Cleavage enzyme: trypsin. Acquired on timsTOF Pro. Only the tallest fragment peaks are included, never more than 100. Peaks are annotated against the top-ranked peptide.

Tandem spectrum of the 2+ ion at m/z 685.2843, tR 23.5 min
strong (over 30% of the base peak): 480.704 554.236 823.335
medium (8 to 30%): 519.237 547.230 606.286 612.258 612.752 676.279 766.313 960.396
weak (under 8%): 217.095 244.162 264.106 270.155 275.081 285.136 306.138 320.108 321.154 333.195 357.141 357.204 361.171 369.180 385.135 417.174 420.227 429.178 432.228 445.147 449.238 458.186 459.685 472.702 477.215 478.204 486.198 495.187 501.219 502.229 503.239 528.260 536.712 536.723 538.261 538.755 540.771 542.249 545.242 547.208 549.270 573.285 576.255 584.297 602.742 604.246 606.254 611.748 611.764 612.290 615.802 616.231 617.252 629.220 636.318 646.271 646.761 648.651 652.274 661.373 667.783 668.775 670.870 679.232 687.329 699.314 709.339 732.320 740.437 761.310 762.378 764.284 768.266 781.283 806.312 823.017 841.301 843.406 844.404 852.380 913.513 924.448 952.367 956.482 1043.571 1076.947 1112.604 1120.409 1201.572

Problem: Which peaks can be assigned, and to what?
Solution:
420.227	y4
549.270	y5 +E
606.286	y6 +G
766.313	y7 +C[+57.0215]
823.335	y8 +G
960.396	y9 +H
480.704	y9++
554.236	y10++ +F
611.748	y11++ +D
547.230	b4
604.246	b5 +G
764.284	b6 +C[+57.0215]
806.312	y8-NH3
602.742	y11-H2O++
1120.409	b10-H2O
519.237	a4
576.255	a5
676.279	precursor-H2O++
275.081	internal GC[+57.0215]G
285.136	internal FH

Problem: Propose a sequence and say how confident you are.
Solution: FDFHGC[+57.0215]GESTGR, 99%